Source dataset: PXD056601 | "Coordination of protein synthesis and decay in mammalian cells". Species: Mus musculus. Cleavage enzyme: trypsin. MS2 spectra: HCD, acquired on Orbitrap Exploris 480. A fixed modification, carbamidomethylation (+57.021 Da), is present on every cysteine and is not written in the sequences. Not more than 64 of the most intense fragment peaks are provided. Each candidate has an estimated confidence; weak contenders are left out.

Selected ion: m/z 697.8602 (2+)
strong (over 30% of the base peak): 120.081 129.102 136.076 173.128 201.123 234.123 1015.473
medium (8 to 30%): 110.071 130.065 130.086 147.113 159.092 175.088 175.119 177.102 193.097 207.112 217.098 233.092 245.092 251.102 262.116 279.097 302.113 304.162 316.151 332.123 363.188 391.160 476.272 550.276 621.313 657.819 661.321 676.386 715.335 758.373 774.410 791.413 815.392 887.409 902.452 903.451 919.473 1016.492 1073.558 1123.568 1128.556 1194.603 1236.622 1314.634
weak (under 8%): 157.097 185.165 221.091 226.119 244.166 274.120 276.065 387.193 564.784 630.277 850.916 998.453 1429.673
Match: SLAGFQDSILTDK
Match probability: 0.99
Elemental formula: C61H99N15O22
Theoretical neutral mass: 1393.7089 Da
Mass error: -2.2 ppm
Bond coverage: 8 of 12
Source protein: Conserved oligomeric Golgi complex subunit 7 (Cog7, Q3UM29)
Location: 509-521
Taxon: Mus musculus
Neutral mass: 1393.706 Da
Labelled peaks: y1 = 147.113; y3 = 363.188; y4 = 476.272; y6 = 676.386; y7 = 791.413; y8 = 919.473; y10 = 1123.568; y11 = 1194.603; b2 = 201.123; y1-H2O = 129.102; y1-NH3 = 130.086; y8-NH3 = 902.452; a2 = 173.128; a3 = 244.166; int(DSI) = 316.151; int(FQD) = 391.160; imm. F = 120.081
Probable co-eluting peptide: YDGFDCVYGLELNKDER, charge 3, m/z 698.31; its peaks: y1 = 175.119; b2 = 279.097; y2 = 304.162; y6 = 774.410; y7 = 903.451; y9 = 1073.558; y10 = 1236.622